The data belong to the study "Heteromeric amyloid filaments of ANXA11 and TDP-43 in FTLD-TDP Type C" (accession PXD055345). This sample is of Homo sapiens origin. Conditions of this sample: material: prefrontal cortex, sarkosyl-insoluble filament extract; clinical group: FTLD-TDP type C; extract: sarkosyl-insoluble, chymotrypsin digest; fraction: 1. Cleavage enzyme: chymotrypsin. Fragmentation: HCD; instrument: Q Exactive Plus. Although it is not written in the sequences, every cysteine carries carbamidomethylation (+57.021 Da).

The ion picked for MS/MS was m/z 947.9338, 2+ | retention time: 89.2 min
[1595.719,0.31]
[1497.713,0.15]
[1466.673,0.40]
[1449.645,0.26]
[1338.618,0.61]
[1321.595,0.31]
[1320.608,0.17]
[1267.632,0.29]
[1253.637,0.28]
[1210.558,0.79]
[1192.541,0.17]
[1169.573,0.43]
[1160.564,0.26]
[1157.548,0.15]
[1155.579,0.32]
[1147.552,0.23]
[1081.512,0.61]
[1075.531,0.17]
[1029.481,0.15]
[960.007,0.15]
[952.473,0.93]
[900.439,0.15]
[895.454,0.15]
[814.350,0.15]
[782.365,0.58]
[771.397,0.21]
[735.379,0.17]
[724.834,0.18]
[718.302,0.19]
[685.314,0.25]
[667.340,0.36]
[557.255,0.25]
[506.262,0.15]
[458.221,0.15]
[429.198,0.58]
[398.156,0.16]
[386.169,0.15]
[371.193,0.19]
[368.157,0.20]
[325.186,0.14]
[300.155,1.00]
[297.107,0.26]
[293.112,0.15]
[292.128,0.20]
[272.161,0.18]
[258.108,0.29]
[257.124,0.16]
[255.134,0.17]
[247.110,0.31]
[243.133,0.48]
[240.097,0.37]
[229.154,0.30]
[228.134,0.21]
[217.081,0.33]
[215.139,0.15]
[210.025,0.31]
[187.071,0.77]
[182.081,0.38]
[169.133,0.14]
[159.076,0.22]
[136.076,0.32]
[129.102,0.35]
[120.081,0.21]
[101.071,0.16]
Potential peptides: {"DALEQQEEGIN(+0.98)RLTDY": 0.99}
Precursor error: -3.3 ppm; Share of listed intensity explained: 68%; Bond coverage: 13 of 15; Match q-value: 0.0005; Organism: Homo sapiens; Observed mass: 1893.853 Da; Residues the ladder does not order: D1-A2, R12-L13
Identified fragments:
[1595.719,0.31] [y13]
[1497.713,0.15] [b13]
[1466.673,0.40] [y12]
[1449.645,0.26] [y12-NH3]
[1338.618,0.61] [y11]
[1321.595,0.31] [y11-NH3]
[1320.608,0.17] [y11-H2O]
[1267.632,0.29] [?]
[1253.637,0.28] [?]
[1210.558,0.79] [y10]
[1192.541,0.17] [y10-H2O]
[1169.573,0.43] [?]
[1160.564,0.26] [?]
[1157.548,0.15] [?]
[1155.579,0.32] [?]
[1147.552,0.23] [?]
[1081.512,0.61] [y9]
[1075.531,0.17] [?]
[1029.481,0.15] [?]
[960.007,0.15] [?]
[952.473,0.93] [y8]
[900.439,0.15] [?]
[895.454,0.15] [y7]
[814.350,0.15] [b7]
[782.365,0.58] [y6]
[771.397,0.21] [?]
[735.379,0.17] [?]
[724.834,0.18] [y12-H2O²⁺]
[718.302,0.19] [?]
[685.314,0.25] [b6]
[667.340,0.36] [y5]
[557.255,0.25] [b5]
[506.262,0.15] [?]
[458.221,0.15] [?]
[429.198,0.58] [b4]
[398.156,0.16] [y3]
[386.169,0.15] [int EQQ]
[371.193,0.19] [int LEQ]
[368.157,0.20] [int EQQ-H2O]
[325.186,0.14] [?]
[300.155,1.00] [b3]
[297.107,0.26] [y2]
[293.112,0.15] [?]
[292.128,0.20] [?]
[272.161,0.18] [a3]
[258.108,0.29] [int EQ]
[257.124,0.16] [int QQ]
[255.134,0.17] [?]
[247.110,0.31] [?]
[243.133,0.48] [int LE]
[240.097,0.37] [int EQ-H2O]
[229.154,0.30] [?]
[228.134,0.21] [?]
[217.081,0.33] [int TD]
[215.139,0.15] [int LT]
[210.025,0.31] [?]
[187.071,0.77] [b2]
[182.081,0.38] [y1]
[169.133,0.14] [?]
[159.076,0.22] [a2]
[136.076,0.32] [imm. Y]
[129.102,0.35] [?]
[120.081,0.21] [?]
[101.071,0.16] [imm. Q]